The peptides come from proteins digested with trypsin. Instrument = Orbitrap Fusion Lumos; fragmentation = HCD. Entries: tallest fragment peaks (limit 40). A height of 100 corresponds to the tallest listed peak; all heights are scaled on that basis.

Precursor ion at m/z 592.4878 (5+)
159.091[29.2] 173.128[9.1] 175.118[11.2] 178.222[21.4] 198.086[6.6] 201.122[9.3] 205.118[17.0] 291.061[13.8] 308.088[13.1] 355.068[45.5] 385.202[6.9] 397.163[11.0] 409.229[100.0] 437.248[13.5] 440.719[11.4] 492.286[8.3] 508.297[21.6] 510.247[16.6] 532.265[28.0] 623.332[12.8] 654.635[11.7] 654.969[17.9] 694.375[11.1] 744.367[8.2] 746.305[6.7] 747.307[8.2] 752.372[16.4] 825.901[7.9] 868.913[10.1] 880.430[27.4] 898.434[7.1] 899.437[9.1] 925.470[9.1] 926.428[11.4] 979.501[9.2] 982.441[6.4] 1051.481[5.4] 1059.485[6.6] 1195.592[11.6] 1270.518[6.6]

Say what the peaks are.
y(3)+ 409.229
Imm-W 159.091
b(7)+ 880.430
y(4)+ 508.297
y(3)++ 205.118
b(4)+ 510.247
b(6)+ 752.372
b(5)+ 623.332
y(10)+ 1195.592
y(16)++ 926.428
b(7)++ 440.719
y(1)+ 175.118
y(5)+ 694.375
b(3)+ 397.163
y(15)++ 868.913
b(8)+ 979.501
b(19)++ 1059.485

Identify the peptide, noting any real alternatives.
MQHLLEQVQDSYGPHPAGEFWVPHR
Reliability: 0.99